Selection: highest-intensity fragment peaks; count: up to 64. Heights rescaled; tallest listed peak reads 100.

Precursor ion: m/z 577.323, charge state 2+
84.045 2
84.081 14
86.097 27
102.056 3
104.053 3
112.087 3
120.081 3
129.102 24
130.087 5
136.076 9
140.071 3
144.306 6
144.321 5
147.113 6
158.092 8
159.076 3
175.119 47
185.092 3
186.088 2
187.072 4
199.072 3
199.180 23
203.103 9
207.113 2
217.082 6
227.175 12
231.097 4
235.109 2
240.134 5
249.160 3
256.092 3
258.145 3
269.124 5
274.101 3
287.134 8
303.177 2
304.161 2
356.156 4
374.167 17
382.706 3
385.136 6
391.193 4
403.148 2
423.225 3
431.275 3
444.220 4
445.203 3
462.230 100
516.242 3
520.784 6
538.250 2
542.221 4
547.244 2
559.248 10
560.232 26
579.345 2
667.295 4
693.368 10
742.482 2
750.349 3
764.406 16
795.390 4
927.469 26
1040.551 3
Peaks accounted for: [(175.12, "y1 +R"), (303.18, "y2 +Q"), (431.28, "y3 +K"), (693.37, "y5 +DF"), (764.41, "y6 +A"), (382.71, "y6++"), (927.47, "y7 +Y"), (1040.55, "y8 +L"), (520.78, "y8++"), (227.18, "b2 +IL"), (158.09, "y1-NH3"), (199.18, "a2"), (84.05, "imm(Q-NH3)"), (84.08, "imm(K-NH3)"), (86.10, "imm(L/I)"), (112.09, "imm(R-NH3)"), (120.08, "imm(F)"), (136.08, "imm(Y)")]
Plausible peptides:
* ILYADFKQR (99%)
Chemical formula: C54H84N14O14
Explained intensity: 40%
Bonds covered: 7 of 8
Measured neutral mass: 1152.631 Da
Residues whose order the peaks leave open: D5-F6

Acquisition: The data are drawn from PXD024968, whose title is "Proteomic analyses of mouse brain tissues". organism=Mus musculus. Enzyme: trypsin. Acquired on Q Exactive HF with HCD.